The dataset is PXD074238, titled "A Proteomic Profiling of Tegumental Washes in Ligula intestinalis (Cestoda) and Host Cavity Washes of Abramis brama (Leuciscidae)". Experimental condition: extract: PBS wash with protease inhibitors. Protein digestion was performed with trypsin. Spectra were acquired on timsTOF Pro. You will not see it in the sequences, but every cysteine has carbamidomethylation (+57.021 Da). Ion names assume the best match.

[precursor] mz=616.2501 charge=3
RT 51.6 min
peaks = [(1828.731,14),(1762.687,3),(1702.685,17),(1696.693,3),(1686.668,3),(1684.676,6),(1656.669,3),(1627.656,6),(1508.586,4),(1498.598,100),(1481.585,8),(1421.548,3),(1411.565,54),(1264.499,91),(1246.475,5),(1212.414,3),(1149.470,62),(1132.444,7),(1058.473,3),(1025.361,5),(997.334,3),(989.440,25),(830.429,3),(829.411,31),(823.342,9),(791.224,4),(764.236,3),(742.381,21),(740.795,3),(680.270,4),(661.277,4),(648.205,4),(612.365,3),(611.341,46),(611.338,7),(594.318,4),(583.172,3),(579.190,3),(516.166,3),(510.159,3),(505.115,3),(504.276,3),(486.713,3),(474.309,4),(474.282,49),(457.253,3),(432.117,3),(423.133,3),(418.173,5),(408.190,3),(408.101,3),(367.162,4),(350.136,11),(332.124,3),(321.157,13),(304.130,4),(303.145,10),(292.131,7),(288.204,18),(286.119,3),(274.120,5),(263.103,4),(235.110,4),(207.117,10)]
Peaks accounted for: 263.103 internal-FD; 274.120 internal-SGF-H2O; 288.204 y_2; 292.131 internal-SGF; 332.124 internal-SFD-H2O; 350.136 internal-SFD; 408.101 internal-CCS; 418.173 b_5-H2O; 423.133 internal-FDC; 457.253 y_3-NH3; 474.282 y_3; 486.713 y_7-NH3++; 516.166 internal-CSMH; 594.318 y_4-NH3; 611.341 y_4; 680.270 b_7-H2O; 740.795 y_11-H2O++; 742.381 y_5; 823.342 y_12++; 829.411 y_6; 989.440 y_7; 1132.444 y_8-NH3; 1149.470 y_8; 1246.475 y_9-H2O; 1264.499 y_9; 1411.565 y_10; 1481.585 y_11-NH3; 1498.598 y_11; 1627.656 y_12-H2O; 1684.676 y_13-H2O; 1702.685 y_13
Possible identities: {"GSGFSFDCCSMHWIR": "firm"}
Modifications: only the fixed ones
Calculated monoisotopic mass: 1845.7385 Da
Precursor mass error: -5.4 ppm
Backbone bonds with an ion: 12 of 14